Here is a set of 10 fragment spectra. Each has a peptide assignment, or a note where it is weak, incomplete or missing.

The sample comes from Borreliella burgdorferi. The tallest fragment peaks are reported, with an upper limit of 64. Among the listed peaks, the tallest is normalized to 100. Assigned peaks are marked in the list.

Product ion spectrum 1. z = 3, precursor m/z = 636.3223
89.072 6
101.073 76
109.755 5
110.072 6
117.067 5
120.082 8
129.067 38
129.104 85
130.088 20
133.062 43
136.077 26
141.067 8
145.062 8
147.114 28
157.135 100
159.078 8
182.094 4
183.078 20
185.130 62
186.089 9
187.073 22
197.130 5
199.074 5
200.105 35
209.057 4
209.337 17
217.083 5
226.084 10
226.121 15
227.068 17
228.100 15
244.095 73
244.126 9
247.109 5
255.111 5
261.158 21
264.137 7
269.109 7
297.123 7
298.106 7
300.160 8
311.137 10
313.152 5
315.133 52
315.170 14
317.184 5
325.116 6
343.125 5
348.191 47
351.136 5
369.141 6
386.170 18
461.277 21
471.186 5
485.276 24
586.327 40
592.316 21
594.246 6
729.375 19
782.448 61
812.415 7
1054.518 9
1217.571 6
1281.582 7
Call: no peptide assigned

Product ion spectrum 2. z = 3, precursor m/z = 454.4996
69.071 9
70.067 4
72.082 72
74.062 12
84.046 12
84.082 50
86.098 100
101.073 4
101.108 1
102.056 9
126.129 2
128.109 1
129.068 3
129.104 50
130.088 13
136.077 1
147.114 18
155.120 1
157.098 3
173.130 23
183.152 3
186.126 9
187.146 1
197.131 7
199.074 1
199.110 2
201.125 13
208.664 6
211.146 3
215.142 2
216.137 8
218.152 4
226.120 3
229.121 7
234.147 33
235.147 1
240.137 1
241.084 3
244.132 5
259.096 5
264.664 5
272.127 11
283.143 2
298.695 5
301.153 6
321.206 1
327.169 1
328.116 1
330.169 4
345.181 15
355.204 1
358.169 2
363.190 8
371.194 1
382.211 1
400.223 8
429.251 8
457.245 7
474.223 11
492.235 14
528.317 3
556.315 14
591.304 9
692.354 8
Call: unknown

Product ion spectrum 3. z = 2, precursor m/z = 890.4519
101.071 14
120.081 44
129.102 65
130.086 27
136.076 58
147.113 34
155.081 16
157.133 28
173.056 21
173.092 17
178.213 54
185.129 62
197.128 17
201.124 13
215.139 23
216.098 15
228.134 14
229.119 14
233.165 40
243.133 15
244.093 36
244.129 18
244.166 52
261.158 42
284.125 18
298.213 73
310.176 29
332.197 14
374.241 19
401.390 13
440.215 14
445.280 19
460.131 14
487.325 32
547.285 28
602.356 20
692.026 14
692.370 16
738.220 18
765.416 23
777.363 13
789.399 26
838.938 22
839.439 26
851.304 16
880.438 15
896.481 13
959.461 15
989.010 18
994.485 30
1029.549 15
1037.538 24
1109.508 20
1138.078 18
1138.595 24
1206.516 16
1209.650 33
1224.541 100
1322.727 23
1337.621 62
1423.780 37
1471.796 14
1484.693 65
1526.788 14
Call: not identified

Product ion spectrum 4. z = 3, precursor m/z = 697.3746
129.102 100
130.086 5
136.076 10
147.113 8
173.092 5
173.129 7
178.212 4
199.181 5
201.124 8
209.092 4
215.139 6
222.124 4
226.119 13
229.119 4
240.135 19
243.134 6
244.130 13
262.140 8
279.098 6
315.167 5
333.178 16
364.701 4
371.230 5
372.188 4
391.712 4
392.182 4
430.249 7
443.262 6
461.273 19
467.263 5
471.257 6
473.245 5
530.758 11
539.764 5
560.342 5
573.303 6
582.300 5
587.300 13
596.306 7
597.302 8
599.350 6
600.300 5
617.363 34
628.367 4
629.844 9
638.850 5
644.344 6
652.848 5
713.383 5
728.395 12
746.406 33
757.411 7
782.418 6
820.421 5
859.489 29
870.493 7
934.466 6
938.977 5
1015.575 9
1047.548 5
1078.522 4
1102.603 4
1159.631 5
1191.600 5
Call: no peptide assigned

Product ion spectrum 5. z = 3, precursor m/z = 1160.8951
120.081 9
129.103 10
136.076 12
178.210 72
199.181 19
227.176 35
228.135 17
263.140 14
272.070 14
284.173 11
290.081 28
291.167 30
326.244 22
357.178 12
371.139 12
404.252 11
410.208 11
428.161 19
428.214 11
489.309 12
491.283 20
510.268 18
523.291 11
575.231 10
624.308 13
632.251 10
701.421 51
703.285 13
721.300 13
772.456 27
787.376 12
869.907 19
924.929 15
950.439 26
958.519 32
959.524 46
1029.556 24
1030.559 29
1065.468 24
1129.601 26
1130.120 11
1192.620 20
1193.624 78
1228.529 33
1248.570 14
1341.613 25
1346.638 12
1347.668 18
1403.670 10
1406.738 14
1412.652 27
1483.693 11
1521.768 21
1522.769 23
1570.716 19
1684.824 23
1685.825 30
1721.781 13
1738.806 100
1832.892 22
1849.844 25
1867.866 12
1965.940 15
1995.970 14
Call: unidentified

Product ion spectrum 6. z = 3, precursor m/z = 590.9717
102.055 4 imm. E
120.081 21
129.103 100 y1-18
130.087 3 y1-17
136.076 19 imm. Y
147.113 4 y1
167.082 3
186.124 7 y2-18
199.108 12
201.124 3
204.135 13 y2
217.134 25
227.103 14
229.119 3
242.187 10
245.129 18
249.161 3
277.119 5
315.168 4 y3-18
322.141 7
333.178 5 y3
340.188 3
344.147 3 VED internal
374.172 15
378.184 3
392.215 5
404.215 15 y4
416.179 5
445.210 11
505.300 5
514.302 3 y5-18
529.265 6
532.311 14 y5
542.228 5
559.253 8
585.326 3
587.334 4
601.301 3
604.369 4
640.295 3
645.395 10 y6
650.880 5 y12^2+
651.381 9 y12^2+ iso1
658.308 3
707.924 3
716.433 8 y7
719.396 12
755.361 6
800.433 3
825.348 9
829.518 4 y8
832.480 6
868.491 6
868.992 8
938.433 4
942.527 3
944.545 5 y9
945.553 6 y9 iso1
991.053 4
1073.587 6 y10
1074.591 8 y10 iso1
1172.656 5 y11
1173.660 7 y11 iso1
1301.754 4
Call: (ac)-AY(ph)IKVEDLALKAEGK with an M+1 precursor (prob. 99%)
Backbone bonds with an ion: 12 of 14

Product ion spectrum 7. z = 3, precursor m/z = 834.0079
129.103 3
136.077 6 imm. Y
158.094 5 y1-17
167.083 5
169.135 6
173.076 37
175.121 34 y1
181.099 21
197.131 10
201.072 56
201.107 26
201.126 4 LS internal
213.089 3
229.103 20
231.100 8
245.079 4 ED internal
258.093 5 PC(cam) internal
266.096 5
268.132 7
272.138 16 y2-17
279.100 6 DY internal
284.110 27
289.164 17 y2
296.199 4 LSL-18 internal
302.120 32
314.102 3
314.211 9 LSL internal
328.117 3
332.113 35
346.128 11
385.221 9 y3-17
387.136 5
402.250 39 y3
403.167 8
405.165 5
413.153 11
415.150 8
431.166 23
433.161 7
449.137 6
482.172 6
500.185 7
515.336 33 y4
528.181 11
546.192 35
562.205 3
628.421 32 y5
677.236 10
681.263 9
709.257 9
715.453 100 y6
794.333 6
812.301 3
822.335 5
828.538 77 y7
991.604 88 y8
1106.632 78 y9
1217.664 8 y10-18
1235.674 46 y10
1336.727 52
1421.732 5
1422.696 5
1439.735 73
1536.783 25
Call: PES(ph)ERM(ox)PC(cam)T(ph)EDYLSLILNR with an M+1 precursor (prob. 98%)
Backbone bonds with an ion: 10 of 18

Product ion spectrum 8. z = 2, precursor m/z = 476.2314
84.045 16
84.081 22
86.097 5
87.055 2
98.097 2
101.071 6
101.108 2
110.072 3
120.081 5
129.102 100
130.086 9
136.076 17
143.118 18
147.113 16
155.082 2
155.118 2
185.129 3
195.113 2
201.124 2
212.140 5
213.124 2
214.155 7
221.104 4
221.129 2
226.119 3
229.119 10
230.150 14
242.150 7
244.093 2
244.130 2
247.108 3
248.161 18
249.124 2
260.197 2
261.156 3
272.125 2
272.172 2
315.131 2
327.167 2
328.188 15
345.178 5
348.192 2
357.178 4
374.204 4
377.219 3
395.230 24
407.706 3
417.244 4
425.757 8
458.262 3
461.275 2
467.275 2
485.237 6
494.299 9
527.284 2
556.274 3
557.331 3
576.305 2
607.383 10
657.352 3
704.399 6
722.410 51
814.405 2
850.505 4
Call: unassigned

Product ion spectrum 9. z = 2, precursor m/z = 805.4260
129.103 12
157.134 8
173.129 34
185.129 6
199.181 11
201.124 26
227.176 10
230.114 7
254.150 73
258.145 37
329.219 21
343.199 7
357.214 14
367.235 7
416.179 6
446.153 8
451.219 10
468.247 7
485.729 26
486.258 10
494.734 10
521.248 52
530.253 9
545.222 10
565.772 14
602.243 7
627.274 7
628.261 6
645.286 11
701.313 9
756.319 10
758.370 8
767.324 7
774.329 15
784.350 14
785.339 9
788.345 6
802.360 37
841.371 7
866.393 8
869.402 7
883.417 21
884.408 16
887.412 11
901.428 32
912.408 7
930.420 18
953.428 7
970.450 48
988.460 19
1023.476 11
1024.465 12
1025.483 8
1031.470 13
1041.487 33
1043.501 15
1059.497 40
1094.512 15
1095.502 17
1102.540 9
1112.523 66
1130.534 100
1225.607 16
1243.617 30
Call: no confident match

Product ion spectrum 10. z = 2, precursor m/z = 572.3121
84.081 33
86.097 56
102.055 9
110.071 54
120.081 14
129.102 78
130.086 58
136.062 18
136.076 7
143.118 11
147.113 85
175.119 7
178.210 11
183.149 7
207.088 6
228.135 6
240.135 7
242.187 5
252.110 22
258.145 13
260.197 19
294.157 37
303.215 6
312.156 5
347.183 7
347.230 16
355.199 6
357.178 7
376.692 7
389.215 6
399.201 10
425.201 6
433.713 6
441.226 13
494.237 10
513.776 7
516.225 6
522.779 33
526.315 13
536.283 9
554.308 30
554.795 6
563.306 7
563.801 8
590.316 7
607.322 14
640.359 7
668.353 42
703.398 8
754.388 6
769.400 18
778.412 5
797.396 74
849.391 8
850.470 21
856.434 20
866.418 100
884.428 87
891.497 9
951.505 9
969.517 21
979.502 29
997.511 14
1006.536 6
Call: unassigned